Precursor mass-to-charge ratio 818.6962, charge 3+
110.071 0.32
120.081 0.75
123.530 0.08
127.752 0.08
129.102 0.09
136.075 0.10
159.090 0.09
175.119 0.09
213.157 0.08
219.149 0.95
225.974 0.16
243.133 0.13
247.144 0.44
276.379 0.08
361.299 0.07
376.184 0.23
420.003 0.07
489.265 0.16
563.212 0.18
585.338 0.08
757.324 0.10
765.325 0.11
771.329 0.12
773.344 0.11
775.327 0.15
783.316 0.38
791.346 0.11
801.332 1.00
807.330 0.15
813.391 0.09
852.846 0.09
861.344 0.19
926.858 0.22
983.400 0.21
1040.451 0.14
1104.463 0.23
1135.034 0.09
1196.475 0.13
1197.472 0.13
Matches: {"FVELLMWSDHPEYPFHDEY": 0.90}
Modified residues: none
Error: -0.3 ppm
Neutral mass: 2453.067 Da
Order not fixed by the main ion series: F1-V2, W7-H10, P11-Y13, P14-F15, H16-Y19
Explained peaks: a2 219.149; immonium F 120.081; b2 247.144; immonium H 110.071; b3 376.184; y17^2 1104.463; y14^2 926.858; y15^2 983.400; y13^2 861.344; y4 563.212; b4 489.265; y6 807.330; y9 iso1 1197.472; y9 1196.475; EL internal 243.133; immonium Y 136.075; immonium W 159.090

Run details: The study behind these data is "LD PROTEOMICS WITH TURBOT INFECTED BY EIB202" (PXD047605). Organism(s): Scophthalmus maximus. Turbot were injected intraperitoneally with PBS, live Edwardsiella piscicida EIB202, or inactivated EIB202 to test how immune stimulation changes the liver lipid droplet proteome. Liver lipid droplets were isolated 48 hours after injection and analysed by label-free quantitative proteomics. Conditions of this sample: material: liver lipid droplets; time: 48 hours post-injection; treatment: PBS injection (control). Protein digestion was performed with trypsin. The fragmentation method was HCD, and the measurements were made on Q Exactive HF.